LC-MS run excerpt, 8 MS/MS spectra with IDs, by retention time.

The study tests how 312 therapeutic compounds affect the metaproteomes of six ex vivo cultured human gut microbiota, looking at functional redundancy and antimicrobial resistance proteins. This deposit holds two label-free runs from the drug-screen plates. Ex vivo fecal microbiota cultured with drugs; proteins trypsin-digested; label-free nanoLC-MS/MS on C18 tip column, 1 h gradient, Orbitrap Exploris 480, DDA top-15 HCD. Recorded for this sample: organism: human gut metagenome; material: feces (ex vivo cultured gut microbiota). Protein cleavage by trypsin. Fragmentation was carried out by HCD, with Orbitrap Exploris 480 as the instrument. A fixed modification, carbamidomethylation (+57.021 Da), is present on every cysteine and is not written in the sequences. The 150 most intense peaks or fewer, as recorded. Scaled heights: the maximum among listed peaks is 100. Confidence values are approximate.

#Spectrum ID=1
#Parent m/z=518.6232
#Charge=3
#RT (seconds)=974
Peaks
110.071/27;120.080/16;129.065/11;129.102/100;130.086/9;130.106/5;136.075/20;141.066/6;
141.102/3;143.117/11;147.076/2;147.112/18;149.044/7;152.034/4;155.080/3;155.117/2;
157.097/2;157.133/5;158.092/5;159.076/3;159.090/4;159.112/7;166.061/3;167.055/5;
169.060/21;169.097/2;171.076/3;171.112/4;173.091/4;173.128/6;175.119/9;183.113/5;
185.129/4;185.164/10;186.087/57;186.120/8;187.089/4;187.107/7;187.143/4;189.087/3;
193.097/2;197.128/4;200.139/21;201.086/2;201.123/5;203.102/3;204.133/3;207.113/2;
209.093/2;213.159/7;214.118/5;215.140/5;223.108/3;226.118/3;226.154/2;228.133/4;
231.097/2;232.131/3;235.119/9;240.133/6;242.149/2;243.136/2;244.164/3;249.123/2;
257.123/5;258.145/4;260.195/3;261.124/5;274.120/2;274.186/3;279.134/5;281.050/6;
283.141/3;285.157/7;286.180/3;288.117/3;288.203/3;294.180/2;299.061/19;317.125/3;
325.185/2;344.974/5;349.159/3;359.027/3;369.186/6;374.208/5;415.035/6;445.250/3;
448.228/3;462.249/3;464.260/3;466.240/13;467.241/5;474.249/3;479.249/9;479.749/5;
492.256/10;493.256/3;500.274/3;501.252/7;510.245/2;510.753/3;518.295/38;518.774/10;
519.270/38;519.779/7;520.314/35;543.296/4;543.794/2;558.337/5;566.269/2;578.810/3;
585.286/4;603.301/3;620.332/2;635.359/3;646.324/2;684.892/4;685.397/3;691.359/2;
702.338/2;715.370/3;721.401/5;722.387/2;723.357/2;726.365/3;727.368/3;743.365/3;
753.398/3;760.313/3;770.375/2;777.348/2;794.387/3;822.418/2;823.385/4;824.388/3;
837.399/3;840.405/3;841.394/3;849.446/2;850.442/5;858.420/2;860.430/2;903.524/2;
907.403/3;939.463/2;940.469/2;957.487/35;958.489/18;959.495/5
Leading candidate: GQVLAKPGTVHPHNV
Estimated confidence: 99%
Labelled peaks: 110.071 [imm H] | 158.092 [a2] | 169.060 [b2-NH3] | 186.087 [b2] | 187.089 [b2+i] | 214.118 [y2-H2O] | 232.131 [y2] | 240.133 [internal-GTV-H2O] | 258.145 [internal-GTV] | 285.157 [b3] | 349.159 [internal-PHN] | 369.186 [y3] | 448.228 [y4-H2O] | 466.240 [y4] | 467.241 [y4+i] | 479.249 [y9²⁺] | 479.749 [y9²⁺+i] | 492.256 [internal-PGTVH] | 493.256 [internal-PGTVH+i] | 543.296 [y10²⁺] | 543.794 [y10²⁺+i] | 578.810 [y11²⁺] | 603.301 [y5] | 635.359 [y12²⁺] | 684.892 [y13²⁺] | 685.397 [y13²⁺+i] | 860.430 [y8] | 939.463 [y9-H2O] | 940.469 [y9-H2O+i] | 957.487 [y9] | 958.489 [y9+i] | 959.495 [y9+2i]

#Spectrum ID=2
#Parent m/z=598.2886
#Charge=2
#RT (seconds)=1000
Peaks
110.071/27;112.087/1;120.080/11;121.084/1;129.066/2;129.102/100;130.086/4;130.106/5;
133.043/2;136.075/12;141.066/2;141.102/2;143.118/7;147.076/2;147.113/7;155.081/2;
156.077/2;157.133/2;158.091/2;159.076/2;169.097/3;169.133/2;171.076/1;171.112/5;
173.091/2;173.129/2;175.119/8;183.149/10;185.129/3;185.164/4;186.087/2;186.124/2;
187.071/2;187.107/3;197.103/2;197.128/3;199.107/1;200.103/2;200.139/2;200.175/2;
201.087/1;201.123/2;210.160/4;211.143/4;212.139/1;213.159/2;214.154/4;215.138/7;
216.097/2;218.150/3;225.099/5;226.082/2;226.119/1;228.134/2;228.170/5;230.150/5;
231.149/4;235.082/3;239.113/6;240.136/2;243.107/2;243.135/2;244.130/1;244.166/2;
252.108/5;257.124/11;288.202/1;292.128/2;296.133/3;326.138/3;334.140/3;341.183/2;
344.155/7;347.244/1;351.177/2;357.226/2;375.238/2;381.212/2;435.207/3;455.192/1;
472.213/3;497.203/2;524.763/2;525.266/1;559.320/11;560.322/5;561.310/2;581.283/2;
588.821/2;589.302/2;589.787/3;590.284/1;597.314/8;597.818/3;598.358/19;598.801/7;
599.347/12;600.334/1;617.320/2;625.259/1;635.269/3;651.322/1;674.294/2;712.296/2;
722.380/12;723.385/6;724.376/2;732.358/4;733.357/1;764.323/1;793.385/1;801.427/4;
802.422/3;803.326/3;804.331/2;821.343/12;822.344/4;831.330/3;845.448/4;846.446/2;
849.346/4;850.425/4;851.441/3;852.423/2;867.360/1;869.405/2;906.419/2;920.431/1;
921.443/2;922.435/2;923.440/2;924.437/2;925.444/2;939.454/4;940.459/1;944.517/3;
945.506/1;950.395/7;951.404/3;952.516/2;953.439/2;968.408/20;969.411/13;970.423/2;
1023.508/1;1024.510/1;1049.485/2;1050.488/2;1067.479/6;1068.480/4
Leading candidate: KVFGEYQSHT
Estimated confidence: 99%
Labelled peaks: 110.071 [imm H] | 120.080 [imm F] | 121.084 [imm F+i] | 136.075 [imm Y] | 200.175 [a2] | 210.160 [b2-H2O] | 211.143 [b2-NH3] | 228.170 [b2] | 239.113 [y2-H2O] | 257.124 [y2] | 334.140 [internal-FGE] | 344.155 [y3] | 347.244 [a3] | 357.226 [b3-H2O] | 375.238 [b3] | 455.192 [y4-NH3] | 472.213 [y4] | 497.203 [internal-FGEY] | 764.323 [y6] | 803.326 [y7-H2O] | 804.331 [y7-H2O+i] | 821.343 [y7] | 822.344 [y7+i] | 852.423 [b7] | 921.443 [b8-H2O] | 922.435 [b8-NH3] | 923.440 [b8-NH3+i] | 939.454 [b8] | 940.459 [b8+i] | 950.395 [y8-H2O] | 951.404 [y8-H2O+i] | 968.408 [y8] | 969.411 [y8+i] | 1067.479 [y9] | 1068.480 [y9+i]

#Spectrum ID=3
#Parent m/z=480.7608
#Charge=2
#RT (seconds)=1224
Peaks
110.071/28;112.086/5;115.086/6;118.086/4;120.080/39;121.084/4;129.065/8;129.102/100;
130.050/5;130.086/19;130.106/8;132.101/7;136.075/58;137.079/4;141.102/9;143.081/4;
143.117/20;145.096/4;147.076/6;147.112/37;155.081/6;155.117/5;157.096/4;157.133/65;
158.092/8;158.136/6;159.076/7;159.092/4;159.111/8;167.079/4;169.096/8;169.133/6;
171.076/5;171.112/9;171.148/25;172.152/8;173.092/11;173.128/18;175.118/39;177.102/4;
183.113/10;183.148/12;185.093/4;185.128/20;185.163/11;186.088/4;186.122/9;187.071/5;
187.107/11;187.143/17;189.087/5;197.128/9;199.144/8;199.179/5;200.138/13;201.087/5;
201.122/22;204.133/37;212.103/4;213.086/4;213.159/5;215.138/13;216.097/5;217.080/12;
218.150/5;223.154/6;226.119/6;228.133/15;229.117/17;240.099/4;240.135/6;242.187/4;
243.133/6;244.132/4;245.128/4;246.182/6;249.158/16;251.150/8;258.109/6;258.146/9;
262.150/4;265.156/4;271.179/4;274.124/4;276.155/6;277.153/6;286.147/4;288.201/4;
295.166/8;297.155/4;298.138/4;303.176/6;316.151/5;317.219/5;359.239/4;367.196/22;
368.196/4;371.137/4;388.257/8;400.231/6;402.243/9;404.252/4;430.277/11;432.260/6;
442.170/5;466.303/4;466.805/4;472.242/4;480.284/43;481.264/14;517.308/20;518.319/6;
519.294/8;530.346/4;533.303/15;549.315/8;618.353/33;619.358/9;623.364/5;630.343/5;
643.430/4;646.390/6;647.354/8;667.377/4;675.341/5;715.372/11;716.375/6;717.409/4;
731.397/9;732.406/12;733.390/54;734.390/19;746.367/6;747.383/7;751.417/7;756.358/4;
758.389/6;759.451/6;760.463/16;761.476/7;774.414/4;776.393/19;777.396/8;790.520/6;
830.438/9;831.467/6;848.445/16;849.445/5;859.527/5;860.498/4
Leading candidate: GGLDTSAALR
Estimated confidence: 99%
Labelled peaks: 112.086 [imm R-NH3] | 158.092 [y1-NH3] | 175.118 [y1] | 200.138 [a3] | 228.133 [b3] | 271.179 [y2-NH3] | 288.201 [y2] | 359.239 [y3] | 367.196 [y7²⁺] | 430.277 [y4] | 472.242 [precursor-NH3²⁺] | 517.308 [y5] | 618.353 [y6] | 619.358 [y6+i] | 715.372 [y7-H2O] | 716.375 [y7-H2O+i] | 733.390 [y7] | 734.390 [y7+i]

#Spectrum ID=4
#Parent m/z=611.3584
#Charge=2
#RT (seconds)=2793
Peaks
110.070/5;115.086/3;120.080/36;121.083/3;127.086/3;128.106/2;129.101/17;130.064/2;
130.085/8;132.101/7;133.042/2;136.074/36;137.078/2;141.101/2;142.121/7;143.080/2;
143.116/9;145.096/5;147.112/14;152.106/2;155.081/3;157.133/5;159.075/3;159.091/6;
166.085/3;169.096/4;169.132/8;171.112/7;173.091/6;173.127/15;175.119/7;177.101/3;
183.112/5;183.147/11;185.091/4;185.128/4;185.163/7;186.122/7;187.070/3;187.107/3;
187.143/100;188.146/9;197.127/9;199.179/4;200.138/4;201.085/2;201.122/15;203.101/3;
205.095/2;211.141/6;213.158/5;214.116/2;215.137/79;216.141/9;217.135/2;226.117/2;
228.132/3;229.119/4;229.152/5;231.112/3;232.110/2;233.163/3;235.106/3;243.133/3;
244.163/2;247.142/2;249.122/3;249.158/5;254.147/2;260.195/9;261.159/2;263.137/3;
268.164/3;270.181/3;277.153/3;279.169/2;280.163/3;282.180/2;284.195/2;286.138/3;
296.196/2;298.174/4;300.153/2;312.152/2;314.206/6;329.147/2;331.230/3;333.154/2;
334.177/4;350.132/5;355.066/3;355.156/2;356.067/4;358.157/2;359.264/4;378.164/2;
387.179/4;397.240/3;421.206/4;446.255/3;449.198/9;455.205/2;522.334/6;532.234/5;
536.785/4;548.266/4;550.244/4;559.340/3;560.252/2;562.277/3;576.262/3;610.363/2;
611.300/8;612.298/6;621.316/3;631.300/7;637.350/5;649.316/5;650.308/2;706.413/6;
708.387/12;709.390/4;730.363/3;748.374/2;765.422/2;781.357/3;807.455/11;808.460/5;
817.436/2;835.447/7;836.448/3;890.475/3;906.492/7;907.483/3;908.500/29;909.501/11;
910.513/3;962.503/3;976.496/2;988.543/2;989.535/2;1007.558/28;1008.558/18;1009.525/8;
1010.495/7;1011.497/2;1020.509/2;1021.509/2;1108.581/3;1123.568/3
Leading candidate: TLVTVADYVLK
Estimated confidence: 99%
Labelled peaks: 129.101 [y1-H2O] | 130.085 [y1-NH3] | 136.074 [imm Y] | 137.078 [imm Y+i] | 143.116 [internal-VA-CO] | 147.112 [y1] | 159.075 [internal-AD-CO] | 171.112 [internal-VA] | 173.127 [internal-VT-CO] | 183.112 [internal-VT-H2O] | 185.163 [internal-LV-CO] | 187.070 [internal-AD] | 187.143 [a2] | 188.146 [a2+i] | 197.127 [b2-H2O] | 201.122 [internal-VT] | 213.158 [internal-LV] | 215.137 [b2] | 216.141 [b2+i] | 260.195 [y2] | 263.137 [internal-YV] | 286.138 [internal-VAD] | 296.196 [b3-H2O] | 314.206 [b3] | 350.132 [internal-ADY] | 359.264 [y3] | 378.164 [internal-DYV] | 397.240 [b4-H2O] | 449.198 [internal-VADY] | 637.350 [y5] | 708.387 [y6] | 709.390 [y6+i] | 807.455 [y7] | 808.460 [y7+i] | 908.500 [y8] | 909.501 [y8+i] | 962.503 [b9]

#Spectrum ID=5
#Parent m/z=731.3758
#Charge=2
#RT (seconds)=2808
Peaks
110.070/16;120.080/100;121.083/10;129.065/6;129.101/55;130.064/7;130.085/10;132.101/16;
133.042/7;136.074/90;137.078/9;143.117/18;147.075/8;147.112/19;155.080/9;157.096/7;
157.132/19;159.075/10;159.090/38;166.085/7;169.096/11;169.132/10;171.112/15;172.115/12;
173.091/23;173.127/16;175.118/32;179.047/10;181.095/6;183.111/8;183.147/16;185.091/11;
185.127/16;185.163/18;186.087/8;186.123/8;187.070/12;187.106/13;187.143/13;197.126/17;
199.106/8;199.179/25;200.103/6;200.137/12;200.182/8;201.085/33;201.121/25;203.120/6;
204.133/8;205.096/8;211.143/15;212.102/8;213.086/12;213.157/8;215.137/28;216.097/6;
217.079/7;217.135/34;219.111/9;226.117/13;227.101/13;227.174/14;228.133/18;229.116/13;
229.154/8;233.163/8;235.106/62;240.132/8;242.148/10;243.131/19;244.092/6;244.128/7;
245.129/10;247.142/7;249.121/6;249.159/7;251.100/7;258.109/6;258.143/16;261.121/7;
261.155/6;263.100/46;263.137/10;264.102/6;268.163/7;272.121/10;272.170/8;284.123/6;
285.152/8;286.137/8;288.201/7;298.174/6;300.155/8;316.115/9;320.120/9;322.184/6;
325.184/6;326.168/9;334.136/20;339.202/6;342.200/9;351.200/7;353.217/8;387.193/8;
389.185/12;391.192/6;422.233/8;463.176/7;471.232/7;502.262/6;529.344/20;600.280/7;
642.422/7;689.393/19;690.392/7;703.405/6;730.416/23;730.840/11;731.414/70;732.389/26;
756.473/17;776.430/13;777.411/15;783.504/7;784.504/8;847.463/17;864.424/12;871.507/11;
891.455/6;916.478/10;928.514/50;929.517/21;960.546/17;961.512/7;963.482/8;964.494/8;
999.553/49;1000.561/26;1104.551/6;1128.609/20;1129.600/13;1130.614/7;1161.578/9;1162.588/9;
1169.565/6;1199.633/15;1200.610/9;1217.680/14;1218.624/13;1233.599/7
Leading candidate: DFAEAGDNIGALLR
Estimated confidence: 90%
Labelled peaks: 120.080 [imm F] | 121.083 [imm F+i] | 175.118 [y1] | 235.106 [a2] | 242.148 [internal-IGA] | 244.092 [internal-AGD] | 258.109 [internal-EAG] | 263.100 [b2] | 264.102 [b2+i] | 272.121 [internal-AEA] | 285.152 [internal-NIG] | 288.201 [y2] | 334.136 [b3] | 463.176 [b4] | 529.344 [y5] | 642.422 [y6] | 756.473 [y7] | 871.507 [y8] | 928.514 [y9] | 929.517 [y9+i] | 999.553 [y10] | 1000.561 [y10+i] | 1128.609 [y11] | 1199.633 [y12]

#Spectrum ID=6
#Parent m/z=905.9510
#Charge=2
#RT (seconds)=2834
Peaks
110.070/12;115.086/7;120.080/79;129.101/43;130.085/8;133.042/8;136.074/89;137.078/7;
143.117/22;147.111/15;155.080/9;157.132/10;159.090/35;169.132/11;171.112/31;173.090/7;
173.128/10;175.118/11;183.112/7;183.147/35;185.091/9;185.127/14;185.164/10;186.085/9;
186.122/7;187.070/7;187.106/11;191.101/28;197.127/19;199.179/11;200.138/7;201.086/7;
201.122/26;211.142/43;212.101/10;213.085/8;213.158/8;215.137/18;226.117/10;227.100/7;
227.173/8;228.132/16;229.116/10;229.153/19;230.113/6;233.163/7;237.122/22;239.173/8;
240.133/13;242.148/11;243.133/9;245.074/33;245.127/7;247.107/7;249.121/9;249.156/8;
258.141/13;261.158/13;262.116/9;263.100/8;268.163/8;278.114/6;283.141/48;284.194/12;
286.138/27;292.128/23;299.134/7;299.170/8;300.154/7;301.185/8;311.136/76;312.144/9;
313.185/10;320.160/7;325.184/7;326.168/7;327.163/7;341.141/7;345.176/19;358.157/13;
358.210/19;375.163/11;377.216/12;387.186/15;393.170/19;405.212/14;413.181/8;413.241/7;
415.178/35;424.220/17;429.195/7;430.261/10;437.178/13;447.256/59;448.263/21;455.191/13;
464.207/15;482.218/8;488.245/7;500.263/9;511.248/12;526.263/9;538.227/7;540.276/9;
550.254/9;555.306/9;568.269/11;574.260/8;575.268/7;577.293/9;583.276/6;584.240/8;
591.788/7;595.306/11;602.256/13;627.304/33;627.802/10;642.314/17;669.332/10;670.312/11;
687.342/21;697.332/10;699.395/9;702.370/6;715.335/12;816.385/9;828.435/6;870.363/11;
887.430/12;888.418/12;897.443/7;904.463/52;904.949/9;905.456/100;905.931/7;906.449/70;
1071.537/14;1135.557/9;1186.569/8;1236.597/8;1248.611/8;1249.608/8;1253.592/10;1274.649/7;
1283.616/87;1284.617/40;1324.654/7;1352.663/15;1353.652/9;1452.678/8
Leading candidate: AVDEIPDGWEGLDIGPK
Estimated confidence: 99%
Labelled peaks: 129.101 [y1-H2O] | 130.085 [y1-NH3] | 143.117 [a2] | 147.111 [y1] | 159.090 [imm W] | 171.112 [b2] | 258.141 [a3] | 286.138 [b3] | 301.185 [y3] | 387.186 [a4] | 415.178 [b4] | 642.314 [y12²⁺] | 699.395 [y7] | 828.435 [y8] | 1071.537 [y10] | 1186.569 [y11] | 1283.616 [y12] | 1284.617 [y12+i]

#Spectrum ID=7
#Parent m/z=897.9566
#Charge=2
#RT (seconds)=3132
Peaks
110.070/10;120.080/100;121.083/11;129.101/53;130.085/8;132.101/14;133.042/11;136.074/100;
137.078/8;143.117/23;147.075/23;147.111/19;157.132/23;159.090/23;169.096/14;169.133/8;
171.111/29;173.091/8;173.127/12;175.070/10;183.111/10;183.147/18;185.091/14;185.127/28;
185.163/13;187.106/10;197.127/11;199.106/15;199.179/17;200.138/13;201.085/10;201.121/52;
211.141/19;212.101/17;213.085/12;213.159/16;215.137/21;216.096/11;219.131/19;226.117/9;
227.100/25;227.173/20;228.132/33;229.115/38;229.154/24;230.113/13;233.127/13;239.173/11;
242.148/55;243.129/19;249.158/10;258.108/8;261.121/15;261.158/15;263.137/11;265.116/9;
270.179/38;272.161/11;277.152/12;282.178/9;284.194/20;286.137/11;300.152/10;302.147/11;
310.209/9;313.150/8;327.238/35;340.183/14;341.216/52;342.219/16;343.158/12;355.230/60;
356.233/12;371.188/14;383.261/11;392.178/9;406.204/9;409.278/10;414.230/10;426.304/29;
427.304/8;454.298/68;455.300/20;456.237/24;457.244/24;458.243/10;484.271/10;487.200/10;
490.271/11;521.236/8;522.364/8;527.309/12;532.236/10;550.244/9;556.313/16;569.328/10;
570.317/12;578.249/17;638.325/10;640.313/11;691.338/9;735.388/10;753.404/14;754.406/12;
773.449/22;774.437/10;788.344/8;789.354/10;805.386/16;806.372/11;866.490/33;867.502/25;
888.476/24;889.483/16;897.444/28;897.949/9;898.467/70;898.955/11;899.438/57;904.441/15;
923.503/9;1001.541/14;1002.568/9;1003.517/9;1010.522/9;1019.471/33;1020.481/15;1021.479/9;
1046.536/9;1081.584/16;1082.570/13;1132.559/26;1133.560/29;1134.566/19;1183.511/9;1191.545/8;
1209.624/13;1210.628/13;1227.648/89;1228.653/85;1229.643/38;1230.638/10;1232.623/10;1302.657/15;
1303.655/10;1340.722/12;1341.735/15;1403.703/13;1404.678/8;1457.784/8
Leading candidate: DLYTGLIDVNLGDMQK
Estimated confidence: 95%
Labelled peaks: 129.101 [y1-H2O] | 130.085 [y1-NH3] | 136.074 [imm Y] | 137.078 [imm Y+i] | 147.111 [y1] | 201.121 [a2] | 229.115 [b2] | 284.194 [internal-GLI] | 286.137 [internal-LGD] | 392.178 [b3] | 406.204 [y3] | 521.236 [y4] | 532.236 [b5-H2O] | 550.244 [b5] | 578.249 [y5] | 691.338 [y6] | 788.344 [y7-NH3] | 805.386 [y7] | 904.441 [y8] | 1019.471 [y9] | 1020.481 [y9+i] | 1021.479 [y9+2i] | 1132.559 [y10] | 1133.560 [y10+i] | 1134.566 [y10+2i] | 1302.657 [y12] | 1303.655 [y12+i] | 1403.703 [y13]

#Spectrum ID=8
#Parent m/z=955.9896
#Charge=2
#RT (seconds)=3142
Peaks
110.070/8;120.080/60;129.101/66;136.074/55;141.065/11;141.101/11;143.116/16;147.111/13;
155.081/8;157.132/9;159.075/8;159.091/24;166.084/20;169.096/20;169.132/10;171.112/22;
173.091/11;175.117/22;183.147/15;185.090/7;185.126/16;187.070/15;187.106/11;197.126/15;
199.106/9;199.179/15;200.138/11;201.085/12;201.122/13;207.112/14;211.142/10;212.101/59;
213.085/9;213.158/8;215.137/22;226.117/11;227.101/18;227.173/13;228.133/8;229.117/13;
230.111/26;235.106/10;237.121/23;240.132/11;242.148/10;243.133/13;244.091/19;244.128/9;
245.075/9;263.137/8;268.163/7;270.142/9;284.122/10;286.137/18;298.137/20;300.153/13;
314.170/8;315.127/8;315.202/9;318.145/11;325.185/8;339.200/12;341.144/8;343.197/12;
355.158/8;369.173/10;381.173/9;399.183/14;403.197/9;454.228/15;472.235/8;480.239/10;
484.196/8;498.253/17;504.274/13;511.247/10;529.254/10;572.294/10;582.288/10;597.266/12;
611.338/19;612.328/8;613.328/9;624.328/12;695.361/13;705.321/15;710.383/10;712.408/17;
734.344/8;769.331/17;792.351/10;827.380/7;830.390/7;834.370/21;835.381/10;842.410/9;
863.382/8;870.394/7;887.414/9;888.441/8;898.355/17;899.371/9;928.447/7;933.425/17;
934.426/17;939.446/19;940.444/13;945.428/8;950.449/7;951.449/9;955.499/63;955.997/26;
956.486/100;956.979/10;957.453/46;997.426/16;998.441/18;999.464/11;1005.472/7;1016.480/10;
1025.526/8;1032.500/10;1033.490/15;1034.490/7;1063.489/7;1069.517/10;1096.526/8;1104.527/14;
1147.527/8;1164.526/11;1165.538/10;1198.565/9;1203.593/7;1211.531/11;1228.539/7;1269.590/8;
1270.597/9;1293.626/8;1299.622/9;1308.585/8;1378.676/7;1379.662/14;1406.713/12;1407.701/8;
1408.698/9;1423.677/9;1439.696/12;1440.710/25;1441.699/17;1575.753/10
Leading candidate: GTALEGLAENFKGDTAVAF
Estimated confidence: 90%
Labelled peaks: 120.080 [imm F] | 141.065 [b2-H2O] | 159.075 [b2] | 166.084 [y1] | 212.101 [b3-H2O] | 230.111 [b3] | 237.121 [y2] | 242.148 [internal-GLA] | 300.153 [internal-LEG] | 314.170 [internal-ALE] | 315.127 [internal-AEN] | 315.202 [a4] | 325.185 [b4-H2O] | 343.197 [b4] | 454.228 [b5-H2O] | 472.235 [b5] | 511.247 [b6-H2O] | 529.254 [b6] | 624.328 [b7-H2O] | 695.361 [b8-H2O] | 842.410 [b9] | 939.446 [b10-NH3] | 940.444 [b10-NH3+i] | 1069.517 [y10] | 1198.565 [y11] | 1269.590 [y12] | 1270.597 [y12+i] | 1439.696 [y14] | 1575.753 [b16]